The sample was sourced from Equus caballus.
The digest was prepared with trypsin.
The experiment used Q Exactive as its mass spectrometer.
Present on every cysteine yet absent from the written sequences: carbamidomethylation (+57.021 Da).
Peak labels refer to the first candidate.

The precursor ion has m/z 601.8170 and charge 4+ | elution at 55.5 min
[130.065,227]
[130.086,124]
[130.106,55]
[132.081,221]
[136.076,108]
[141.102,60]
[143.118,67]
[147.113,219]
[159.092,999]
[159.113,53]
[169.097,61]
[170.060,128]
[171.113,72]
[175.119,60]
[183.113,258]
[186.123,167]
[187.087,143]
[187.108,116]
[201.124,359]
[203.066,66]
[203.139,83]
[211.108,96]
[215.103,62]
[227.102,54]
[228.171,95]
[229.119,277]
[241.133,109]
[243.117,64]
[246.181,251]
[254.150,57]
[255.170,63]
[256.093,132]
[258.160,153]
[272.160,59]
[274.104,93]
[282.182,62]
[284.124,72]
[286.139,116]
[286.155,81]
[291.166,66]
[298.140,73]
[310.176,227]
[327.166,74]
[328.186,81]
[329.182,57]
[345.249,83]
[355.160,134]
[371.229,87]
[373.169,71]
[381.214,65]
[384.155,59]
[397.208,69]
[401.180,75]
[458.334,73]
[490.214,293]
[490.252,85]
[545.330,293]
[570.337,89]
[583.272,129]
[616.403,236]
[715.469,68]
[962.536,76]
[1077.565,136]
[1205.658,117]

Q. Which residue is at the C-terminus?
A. Lysine, i.e. K.

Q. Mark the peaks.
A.
  147.113 y(1)
  246.181 y(2)
  345.249 y(3)
  458.334 y(4)
  616.403 y(6)
  715.469 y(7)
  962.536 y(9)
  1077.565 y(10)
  1205.658 y(11)
  229.119 b(2)
  328.186 b(3)
  130.086 y(1)-NH3
  228.171 y(2)-H2O
  211.108 b(2)-H2O
  310.176 b(3)-H2O
  381.214 b(4)-H2O
  583.272 b(6)-H2O
  201.124 a(2)
  143.118 int VA-CO
  159.113 int SV-CO
  169.097 int SV-H2O
  171.113 int VA
  187.108 int SV
  203.066 int DS
  215.103 int VD
  254.150 int GTL-H2O
  256.093 int ADS-H2O
  258.160 int VW-CO
  272.160 int GTL
  274.104 int ADS
  286.139 int VAD
  286.155 int VW
  371.229 int VGTL
  373.169 int VADS
  401.180 int WVD
  159.092 imm(W)

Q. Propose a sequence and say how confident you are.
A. EVVADSVWVDVKDSCVGTLVVK
Confidence in the match: 0.99

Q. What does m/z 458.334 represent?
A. m/z 458.334 is labelled y(4), which refers to the last 4 residues (LVVK), charge 1+.

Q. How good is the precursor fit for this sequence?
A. theoretical_mz=601.8162; error=+1.4 ppm.